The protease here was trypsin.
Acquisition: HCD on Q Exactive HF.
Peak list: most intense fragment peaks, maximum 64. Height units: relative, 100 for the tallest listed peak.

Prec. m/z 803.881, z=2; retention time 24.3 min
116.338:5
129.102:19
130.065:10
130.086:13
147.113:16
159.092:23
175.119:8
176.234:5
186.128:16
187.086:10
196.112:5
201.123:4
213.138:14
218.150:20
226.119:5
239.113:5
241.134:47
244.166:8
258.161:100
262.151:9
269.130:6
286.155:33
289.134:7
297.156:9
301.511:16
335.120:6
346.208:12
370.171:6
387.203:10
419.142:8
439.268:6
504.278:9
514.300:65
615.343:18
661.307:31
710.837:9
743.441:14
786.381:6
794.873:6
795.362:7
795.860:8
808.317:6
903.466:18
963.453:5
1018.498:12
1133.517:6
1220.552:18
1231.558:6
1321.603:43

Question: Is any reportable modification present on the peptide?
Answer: Yes, report carbamidomethylation on C7.

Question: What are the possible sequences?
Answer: WVTSDDC(+57.02)KTPAGAAK (99%)

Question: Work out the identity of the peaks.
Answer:
  129.102 y1-18
  130.086 y1-17
  147.113 y1
  159.092 immonium W
  201.123 y2-17
  218.150 y2
  226.119 int. PAG
  258.161 a2
  286.155 b2
  289.134 int. C(+57.02)K
  297.156 int. PAGA
  346.208 y4
  387.203 b3
  419.142 int. TSDD
  514.300 y6
  615.343 y7
  661.307 y13^2+
  710.837 y14^2+
  743.441 y8
  794.873 prec-18^2+
  795.362 prec-17^2+
  795.860 prec-17^2+ iso1
  903.466 y9
  1018.498 y10
  1133.517 y11
  1220.552 y12
  1321.603 y13

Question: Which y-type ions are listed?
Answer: y1, y2, y4, y6, y7, y8, y9, y10, y11, y12, y13 and y14.